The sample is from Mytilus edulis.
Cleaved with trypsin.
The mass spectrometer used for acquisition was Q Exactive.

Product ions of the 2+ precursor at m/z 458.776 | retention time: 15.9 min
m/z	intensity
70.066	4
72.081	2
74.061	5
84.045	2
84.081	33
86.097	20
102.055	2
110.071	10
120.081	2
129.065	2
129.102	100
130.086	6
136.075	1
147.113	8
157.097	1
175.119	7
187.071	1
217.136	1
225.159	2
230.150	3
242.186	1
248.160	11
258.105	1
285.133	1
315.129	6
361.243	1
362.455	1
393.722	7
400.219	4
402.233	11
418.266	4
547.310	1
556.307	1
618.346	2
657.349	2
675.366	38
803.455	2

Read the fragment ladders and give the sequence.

Charge 2+ and m/z 458.776 put the neutral mass of the precursor at 915.537 Da.

y ions: C-terminus first, starting mass water plus a proton (19.018):
y1 147.113: +128.095 = K
y2 248.160: +101.047 = T
y3 361.243: +113.083 = L/I
y4 418.266: +57.023 = G
y5 547.310: +129.044 = E
y6 618.346: +71.036 = A
y7 675.366: +57.020 = G
y8 803.455: +128.089 = K
The last y ion falls 113.09 short of MH+, which corresponds to L/I

b ladder as read from the N-terminus, with a proton (1.007) as the base:
b2 242.186: +241.179 = a gap that could be K + L/I
b 556.307: +314.121 = a gap that could be Q + W
MH+ - H2O - last b ion: 342.23 = unidentified residues

Result: LKGAEGITK, 915.539 Da (calculated). Telling L from I takes more than these masses.

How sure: 99%
Peaks accounted for: y1 147.113 | y2 248.160 | y3 361.243 | y4 418.266 | y5 547.310 | y6 618.346 | y7 675.366 | y8 803.455 | y8++ 402.233 | b2 242.186 | b6 556.307 | y1-H2O 129.102 | y1-NH3 130.086 | y2-H2O 230.150 | y7-H2O 657.349 | y8-NH3++ 393.722 | b2-NH3 225.159 | internal GAE 258.105 | internal GAEG 315.129 | imm T 74.061 | imm E-H2O 84.045 | imm K-NH3 84.081 | imm L/I 86.097 | imm E 102.055